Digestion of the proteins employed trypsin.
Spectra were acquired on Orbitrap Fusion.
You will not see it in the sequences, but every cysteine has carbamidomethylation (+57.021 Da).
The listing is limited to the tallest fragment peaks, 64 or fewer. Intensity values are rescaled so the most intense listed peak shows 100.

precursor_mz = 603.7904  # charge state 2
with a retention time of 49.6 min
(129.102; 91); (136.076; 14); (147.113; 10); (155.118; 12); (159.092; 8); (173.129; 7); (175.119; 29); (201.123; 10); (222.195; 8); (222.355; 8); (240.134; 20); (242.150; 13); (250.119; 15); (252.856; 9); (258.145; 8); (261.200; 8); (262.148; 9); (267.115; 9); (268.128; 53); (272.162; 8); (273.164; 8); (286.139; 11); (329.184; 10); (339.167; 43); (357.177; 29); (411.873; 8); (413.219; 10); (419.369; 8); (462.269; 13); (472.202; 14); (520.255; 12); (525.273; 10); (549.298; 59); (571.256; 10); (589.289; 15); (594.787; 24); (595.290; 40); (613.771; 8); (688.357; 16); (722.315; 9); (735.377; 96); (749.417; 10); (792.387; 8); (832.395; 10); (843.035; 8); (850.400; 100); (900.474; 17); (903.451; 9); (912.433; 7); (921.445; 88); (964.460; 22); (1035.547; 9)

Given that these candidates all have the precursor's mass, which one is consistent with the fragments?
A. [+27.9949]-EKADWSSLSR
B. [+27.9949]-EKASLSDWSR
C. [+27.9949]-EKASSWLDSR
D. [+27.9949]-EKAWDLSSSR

Answer: A

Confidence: 90%
Ion assignments:
- 159.09: imm(W)
- 173.13: int SL-CO
- 175.12: y1
- 201.12: int SL
- 258.15: a2
- 262.15: y2
- 268.13: b2-H2O
- 286.14: b2
- 329.18: a3
- 339.17: b3-H2O
- 357.18: b3
- 462.27: y4
- 472.20: b4
- 525.27: y9++
- 549.30: y5
- 594.79: prec-H2O++
- 735.38: y6
- 832.40: y7-H2O
- 850.40: y7
- 921.45: y8